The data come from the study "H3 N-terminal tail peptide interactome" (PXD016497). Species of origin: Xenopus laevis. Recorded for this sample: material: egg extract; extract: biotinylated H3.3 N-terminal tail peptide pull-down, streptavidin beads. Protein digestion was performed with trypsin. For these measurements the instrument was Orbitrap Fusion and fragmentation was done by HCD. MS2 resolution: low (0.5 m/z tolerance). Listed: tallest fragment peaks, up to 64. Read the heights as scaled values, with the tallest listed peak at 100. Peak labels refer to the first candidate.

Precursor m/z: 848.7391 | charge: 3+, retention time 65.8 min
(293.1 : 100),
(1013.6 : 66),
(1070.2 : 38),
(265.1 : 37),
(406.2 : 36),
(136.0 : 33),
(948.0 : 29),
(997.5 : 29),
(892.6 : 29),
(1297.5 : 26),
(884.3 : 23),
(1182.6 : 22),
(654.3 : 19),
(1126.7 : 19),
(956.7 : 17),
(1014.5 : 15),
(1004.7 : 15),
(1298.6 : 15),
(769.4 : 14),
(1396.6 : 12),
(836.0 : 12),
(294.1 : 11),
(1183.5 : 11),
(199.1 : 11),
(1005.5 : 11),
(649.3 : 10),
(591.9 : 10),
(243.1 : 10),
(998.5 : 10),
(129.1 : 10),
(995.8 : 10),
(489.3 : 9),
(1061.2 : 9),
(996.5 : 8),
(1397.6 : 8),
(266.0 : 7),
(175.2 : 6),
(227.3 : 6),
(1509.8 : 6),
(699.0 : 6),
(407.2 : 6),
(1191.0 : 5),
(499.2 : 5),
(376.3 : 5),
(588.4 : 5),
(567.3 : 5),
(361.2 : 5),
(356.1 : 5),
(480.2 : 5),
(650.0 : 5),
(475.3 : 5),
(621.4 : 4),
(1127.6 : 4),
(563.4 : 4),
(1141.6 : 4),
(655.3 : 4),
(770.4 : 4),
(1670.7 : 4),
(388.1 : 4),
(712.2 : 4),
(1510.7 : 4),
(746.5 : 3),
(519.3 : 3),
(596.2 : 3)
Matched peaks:
y1	175.2
y4	480.2
y5	567.3
y6	654.3
y7	769.4
y8	884.3
y9	997.5
y9++	499.2
y10++	563.4
y11	1182.6
y11++	591.9
y12	1297.5
y12++	649.3
y13	1396.6
y13++	699.0
y14	1509.8
y17++	892.6
y18++	956.7
y19++	1013.6
y20++	1070.2
y21++	1126.7
y22++	1191.0
b2	293.1
b3	406.2
b4	519.3
y14-H2O++	746.5
b3-H2O	388.1
a2	265.1
imm. Y	136.0
b3 M+1	407.2
y6 M+1	655.3
y7 M+1	770.4
y9 M+1	998.5
y11 M+1	1183.5
y12 M+1	1298.6
y13 M+1	1397.6
y14 M+1	1510.7
Proposed sequence: YEIINQNGCLVDGKLDDSSSAFR, 99%
Mods: none
Formula: C108H170N30O39S
Share of listed intensity explained: 74%
Cleavages seen: 18 of 22
Residues the ladder does not order: N7-C9, S20-F22